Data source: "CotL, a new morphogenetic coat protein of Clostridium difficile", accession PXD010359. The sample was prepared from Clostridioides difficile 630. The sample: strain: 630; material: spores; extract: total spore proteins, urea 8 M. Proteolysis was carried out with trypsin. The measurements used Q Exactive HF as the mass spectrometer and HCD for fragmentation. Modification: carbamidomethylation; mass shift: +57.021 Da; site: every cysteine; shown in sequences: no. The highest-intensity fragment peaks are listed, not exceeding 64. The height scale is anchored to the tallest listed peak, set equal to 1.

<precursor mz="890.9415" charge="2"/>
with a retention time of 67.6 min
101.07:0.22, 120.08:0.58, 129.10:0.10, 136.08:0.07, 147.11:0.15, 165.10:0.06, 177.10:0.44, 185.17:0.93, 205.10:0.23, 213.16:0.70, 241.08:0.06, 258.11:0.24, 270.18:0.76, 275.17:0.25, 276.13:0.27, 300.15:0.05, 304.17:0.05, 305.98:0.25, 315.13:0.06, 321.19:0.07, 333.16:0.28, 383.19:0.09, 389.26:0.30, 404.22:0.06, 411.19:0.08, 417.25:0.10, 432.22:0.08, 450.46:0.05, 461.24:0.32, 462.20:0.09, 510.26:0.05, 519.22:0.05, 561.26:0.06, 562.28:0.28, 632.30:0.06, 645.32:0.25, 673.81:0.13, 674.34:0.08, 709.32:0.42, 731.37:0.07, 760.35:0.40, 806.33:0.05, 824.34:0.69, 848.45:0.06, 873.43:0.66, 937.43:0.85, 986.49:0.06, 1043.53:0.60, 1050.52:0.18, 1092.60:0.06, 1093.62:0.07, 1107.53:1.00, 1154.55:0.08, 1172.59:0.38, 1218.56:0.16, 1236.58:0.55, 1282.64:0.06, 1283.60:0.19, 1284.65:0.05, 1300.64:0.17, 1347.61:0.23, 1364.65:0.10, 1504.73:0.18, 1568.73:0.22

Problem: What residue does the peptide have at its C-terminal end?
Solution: The residue is lysine (K).

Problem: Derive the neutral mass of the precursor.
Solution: Neutral mass: 1779.868 Da; formula: (m/z − 1.00728) × 2.

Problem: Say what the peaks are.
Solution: 147.11 (y1 +K); 275.17 (y3 +GA); 404.22 (y4 +E); 461.24 (y5 +G); 562.28 (y6 +T); 709.32 (y7 +M[Oxidation]); 824.34 (y8 +D); 937.43 (y9 +I); 1050.52 (y10 +I); 1107.53 (y11 +G); 1236.58 (y12 +E); 1364.65 (y13 +Q); 1568.73 (y15 +GF); 213.16 (b2 +IV); 270.18 (b3 +G); 417.25 (b4 +F); 731.37 (b7 +QEG); 129.10 (y1-H2O); 645.32 (y7-CH4SO); 760.35 (y8-CH4SO); 806.33 (y8-H2O); 873.43 (y9-CH4SO); 1043.53 (y11-CH4SO); 1172.59 (y12-CH4SO); 1218.56 (y12-H2O); 1300.64 (y13-CH4SO); 1347.61 (y13-NH3); 673.81 (y13-H2O++); 1504.73 (y15-CH4SO); 185.17 (a2); 389.26 (a4); 177.10 (internal GF-CO); 205.10 (internal GF); 258.11 (internal QE); 276.13 (internal FQ); 300.15 (internal EGI); 304.17 (internal VGF); 315.13 (internal QEG); 333.16 (internal GFQ); 432.22 (internal VGFQ); 462.20 (internal GFQE); 101.07 (immonium Q); 120.08 (immonium F)

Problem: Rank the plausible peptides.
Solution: IVGFQEGIIDM[Oxidation]TGEGAK
Estimated probability: 0.99

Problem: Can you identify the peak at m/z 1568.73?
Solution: The peak at m/z 1568.73 belongs to y15, i.e. the last 15 residues (GFQEGIIDMTGEGAK), charge 1+.

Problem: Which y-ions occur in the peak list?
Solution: y1, y3, y4, y5, y6, y7, y8, y9, y10, y11, y12, y13 and y15.

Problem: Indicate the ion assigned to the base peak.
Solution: At m/z 1107.53 the ion is y11, which denotes the last 11 residues (GIIDMTGEGAK), charge 1+.